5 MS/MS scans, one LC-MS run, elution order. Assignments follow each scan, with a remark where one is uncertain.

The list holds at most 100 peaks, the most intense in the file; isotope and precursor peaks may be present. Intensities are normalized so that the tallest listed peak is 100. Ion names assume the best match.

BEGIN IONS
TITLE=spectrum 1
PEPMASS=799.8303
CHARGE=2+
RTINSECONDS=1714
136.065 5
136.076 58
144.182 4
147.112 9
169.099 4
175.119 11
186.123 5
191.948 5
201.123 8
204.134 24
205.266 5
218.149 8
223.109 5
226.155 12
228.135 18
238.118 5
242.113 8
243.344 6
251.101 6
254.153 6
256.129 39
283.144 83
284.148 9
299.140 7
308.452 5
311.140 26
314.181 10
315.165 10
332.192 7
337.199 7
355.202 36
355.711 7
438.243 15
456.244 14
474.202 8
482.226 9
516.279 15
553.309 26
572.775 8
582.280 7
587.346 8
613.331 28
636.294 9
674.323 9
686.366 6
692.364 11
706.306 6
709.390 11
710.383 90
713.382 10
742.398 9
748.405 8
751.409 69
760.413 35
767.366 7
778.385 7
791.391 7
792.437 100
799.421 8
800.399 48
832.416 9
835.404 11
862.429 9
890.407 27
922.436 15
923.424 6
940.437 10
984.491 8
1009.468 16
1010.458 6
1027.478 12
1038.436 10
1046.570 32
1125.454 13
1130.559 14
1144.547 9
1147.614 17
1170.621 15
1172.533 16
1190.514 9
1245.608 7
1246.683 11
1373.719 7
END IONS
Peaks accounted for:
- 147.112: y1
- 218.149: y2
- 355.202: y3
- 553.309: y5
- 1038.436: y10
- 1125.454: y11
- 311.140: b2
- 474.202: b3
- 201.123: y2-17
- 337.199: y3-18
- 438.243: y4-18
- 940.437: y10-98
- 1027.478: y11-98
- 283.144: a2
- 136.076: imm(Y)
- 284.148: a2 13C
Candidates:
#1 FYYSSGSSS[+79.9663]PTHAK - weak, 60%
#2 FYYSSGSS[+79.9663]SPTHAK - very weak, 15%
#3 FYYSSGS[+79.9663]SSPTHAK - very weak, 15%
#4 FYYSS[+79.9663]GSSSPTHAK - very weak, 5%
Positional isomers that this scan does not fully resolve.

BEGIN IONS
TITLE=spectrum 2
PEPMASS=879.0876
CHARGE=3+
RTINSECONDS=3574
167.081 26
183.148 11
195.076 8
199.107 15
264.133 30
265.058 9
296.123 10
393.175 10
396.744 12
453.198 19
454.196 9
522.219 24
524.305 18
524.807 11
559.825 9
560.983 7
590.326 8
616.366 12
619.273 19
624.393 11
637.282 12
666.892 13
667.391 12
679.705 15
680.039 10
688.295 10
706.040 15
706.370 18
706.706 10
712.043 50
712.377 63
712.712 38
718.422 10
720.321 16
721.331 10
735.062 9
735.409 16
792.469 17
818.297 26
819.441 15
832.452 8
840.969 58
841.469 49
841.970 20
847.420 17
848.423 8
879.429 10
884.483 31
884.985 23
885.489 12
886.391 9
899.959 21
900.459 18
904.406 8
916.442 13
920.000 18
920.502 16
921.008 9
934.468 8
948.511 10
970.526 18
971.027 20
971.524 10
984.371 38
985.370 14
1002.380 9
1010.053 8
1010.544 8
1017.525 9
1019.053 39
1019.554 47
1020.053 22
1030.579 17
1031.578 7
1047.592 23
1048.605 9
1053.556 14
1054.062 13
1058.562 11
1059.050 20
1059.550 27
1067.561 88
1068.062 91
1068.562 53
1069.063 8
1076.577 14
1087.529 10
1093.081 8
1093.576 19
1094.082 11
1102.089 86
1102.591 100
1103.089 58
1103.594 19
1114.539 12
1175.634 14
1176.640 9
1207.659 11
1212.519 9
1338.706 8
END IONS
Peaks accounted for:
- 718.422: y6
- 948.511: y8
- 1076.577: y9
- 1175.634: y10
- 1338.706: y11
- 899.959: y15^2+
- 1058.562: y9-18
- 934.468: y16-98^2+
- 1087.529: y18-17^2+
- 900.459: y15^2+ 13C
- 1176.640: y10 13C
Candidates:
#1 SGAQTPKS[+79.9663]PPEHYVQETPLVFSR - moderate, 80%
#2 S[+79.9663]GAQTPKSPPEHYVQETPLVFSR - very weak, 5%
Positional isomers that this scan does not fully resolve.

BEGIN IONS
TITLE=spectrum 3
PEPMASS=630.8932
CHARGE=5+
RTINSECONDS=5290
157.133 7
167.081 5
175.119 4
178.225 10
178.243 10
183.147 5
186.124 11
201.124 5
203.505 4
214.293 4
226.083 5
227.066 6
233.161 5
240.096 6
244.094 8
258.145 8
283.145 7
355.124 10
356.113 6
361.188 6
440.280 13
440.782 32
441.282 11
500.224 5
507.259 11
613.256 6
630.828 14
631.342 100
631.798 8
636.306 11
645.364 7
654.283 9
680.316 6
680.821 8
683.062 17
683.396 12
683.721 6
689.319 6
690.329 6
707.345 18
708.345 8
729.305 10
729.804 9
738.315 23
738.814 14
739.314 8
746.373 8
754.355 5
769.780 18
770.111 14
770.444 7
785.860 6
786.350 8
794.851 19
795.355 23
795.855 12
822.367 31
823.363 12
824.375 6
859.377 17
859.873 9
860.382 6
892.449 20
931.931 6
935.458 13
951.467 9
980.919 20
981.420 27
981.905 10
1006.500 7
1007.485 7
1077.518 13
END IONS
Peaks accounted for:
- 507.259: y4
- 636.306: y5
- 707.345: y6
- 822.367: y7
- 935.458: y8
- 1006.500: y9
- 1077.518: y10
- 738.315: b14^2+
- 794.851: b15^2+
- 859.377: b16^2+
- 980.919: b18^2+
- 654.283: b18^3+
- 258.145: y2-17
- 689.319: y6-18
- 729.305: b14-18^2+
- 785.860: b15-18^2+
- 786.350: b15-17^2+
- 931.931: b18-98^2+
- 244.094: internal-QD
- 708.345: y6 13C
- 729.804: b14-18^2+ 13C
- 738.814: b14^2+ 13C
- 739.314: b14^2+ 13C2
- 795.355: b15^2+ 13C
- 795.855: b15^2+ 13C2
- 823.363: y7 13C
- 859.873: b16^2+ 13C
- 860.382: b16^2+ 13C2
- 981.420: b18^2+ 13C
Candidates:
#1 KKSEPSS[+79.9663]PDHGSSAIEQDLAALDAEMTQK - weak, 50%
#2 KKS[+79.9663]EPSSPDHGSSAIEQDLAALDAEMTQK - very weak, 15%
#3 KKSEPS[+79.9663]SPDHGSSAIEQDLAALDAEMTQK - very weak, 15%
#4 KKSEPSSPDHGS[+79.9663]SAIEQDLAALDAEMTQK - very weak, 10%
Positional isomers that this scan does not fully resolve.

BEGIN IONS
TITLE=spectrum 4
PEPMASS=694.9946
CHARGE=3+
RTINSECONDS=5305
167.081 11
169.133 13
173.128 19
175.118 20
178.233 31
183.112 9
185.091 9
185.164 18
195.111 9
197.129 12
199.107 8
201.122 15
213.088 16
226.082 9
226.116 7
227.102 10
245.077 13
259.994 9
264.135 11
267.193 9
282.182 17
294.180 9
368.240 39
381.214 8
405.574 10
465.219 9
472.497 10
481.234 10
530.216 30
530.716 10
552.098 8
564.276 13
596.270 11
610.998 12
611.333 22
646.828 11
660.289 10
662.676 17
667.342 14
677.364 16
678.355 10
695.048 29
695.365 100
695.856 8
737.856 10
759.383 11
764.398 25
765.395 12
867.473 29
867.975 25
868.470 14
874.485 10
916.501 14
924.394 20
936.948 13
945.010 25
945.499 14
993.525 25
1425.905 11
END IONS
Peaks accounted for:
- 465.219: y4
- 564.276: y5
- 677.364: y6
- 764.398: y7
- 530.216: b8^2+
- 660.289: b10^2+
- 759.383: b6-18
- 481.234: b8-98^2+
- 530.716: b8^2+ 13C
- 765.395: y7 13C
Candidates:
#1 RRTTDFS[+79.9663]DFLSIVGC[+57.0215]TK - weak, 40%
#2 RRTT[+79.9663]DFSDFLSIVGC[+57.0215]TK - very weak, 30%
#3 RRT[+79.9663]TDFSDFLSIVGC[+57.0215]TK - very weak, 20%
Positional isomers that this scan does not fully resolve.

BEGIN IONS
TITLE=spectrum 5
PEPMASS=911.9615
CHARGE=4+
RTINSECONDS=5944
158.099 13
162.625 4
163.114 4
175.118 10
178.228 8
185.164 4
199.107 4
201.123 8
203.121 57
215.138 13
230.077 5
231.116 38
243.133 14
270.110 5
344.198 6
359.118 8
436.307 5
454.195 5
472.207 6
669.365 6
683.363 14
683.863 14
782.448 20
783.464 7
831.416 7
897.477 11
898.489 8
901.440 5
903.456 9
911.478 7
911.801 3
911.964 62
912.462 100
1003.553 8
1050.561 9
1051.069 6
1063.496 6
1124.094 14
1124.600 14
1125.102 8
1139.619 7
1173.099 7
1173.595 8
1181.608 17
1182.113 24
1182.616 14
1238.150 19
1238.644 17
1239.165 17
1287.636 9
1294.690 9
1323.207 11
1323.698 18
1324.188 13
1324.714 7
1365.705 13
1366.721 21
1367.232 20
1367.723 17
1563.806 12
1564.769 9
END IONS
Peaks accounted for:
- 175.118: y1
- 669.365: y5
- 782.448: y6
- 897.477: y7
- 1139.619: y9
- 1365.705: y11
- 683.363: y11^2+
- 1563.806: y13
- 1173.099: y19^2+
- 231.116: b2
- 344.198: b3
- 1050.561: y18-98^2+
- 1124.094: y19-98^2+
- 1181.608: y20-98^2+
- 1238.150: y21-98^2+
- 1294.690: y22-98^2+
- 1323.207: y23-98^2+
- 1366.721: y24-98^2+
- 203.121: a2
- 199.107: internal-PT
- 201.123: internal-LS
- 215.138: internal-IE-28
- 230.077: internal-ND
- 243.133: internal-IE
- 359.118: internal-END
- 683.863: y11^2+ 13C
- 1051.069: y18-98^2+ 13C
- 1124.600: y19-98^2+ 13C
- 1125.102: y19-98^2+ 13C2
- 1173.595: y19^2+ 13C
- 1182.113: y20-98^2+ 13C
- 1182.616: y20-98^2+ 13C2
- 1238.644: y21-98^2+ 13C
- 1323.698: y23-98^2+ 13C
- 1367.232: y24-98^2+ 13C
- 1367.723: y24-98^2+ 13C2
Candidates:
#1 MVIENDLSGLIDFTRLPS[+79.9663]PTPENKDLFFVTR - strong, 85%
#2 MVIENDLSGLIDFT[+79.9663]RLPSPTPENKDLFFVTR - very weak, 5%
Positional isomers that this scan does not fully resolve.

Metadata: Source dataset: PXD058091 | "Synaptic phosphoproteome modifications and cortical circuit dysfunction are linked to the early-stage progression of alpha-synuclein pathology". The sample was obtained from Mus musculus. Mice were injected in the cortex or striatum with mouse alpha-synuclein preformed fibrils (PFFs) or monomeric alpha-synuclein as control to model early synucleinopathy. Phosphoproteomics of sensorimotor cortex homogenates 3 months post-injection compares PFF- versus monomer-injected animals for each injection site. Recorded for this sample: strain: C57; material: sensorimotor cortex homogenate; treatment: alpha-synuclein preformed fibrils; time: 3 months post-injection; extract: phosphopeptide enrichment (PolyMAC). The sample was digested using trypsin. Spectra were recorded on Orbitrap Fusion Lumos using HCD fragmentation.